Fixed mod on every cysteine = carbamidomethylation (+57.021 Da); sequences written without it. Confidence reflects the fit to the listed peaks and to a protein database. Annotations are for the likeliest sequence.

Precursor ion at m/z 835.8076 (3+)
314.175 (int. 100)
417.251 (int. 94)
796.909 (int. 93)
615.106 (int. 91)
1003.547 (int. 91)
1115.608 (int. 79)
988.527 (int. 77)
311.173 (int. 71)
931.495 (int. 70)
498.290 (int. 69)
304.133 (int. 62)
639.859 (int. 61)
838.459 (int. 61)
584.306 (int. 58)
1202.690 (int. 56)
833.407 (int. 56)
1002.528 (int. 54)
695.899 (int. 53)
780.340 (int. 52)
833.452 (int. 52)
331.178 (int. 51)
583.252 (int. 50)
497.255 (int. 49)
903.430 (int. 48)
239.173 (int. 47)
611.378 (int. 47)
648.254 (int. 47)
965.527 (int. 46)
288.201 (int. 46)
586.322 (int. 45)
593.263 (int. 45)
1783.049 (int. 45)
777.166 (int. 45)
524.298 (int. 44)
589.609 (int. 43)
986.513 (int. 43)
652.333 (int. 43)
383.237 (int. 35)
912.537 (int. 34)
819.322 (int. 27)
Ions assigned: 417.251 = y3 +IER, 931.495 = y7, 1002.528 = y8 +A, 1115.608 = y9 +L, 965.527 = b9, 695.899 = b13^2, 988.527 = b18^2
First choice: DSVPLKPVEQALILAQCLLIER
Conf.: 60%
Observed mass: 2504.401 Da

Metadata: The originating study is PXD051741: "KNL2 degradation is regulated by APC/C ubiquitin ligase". Organism(s): Arabidopsis thaliana. Sample conditions: extract: IgG bead affinity purification, in-gel tryptic digest. The protease used was trypsin. MS/MS acquired on maXis.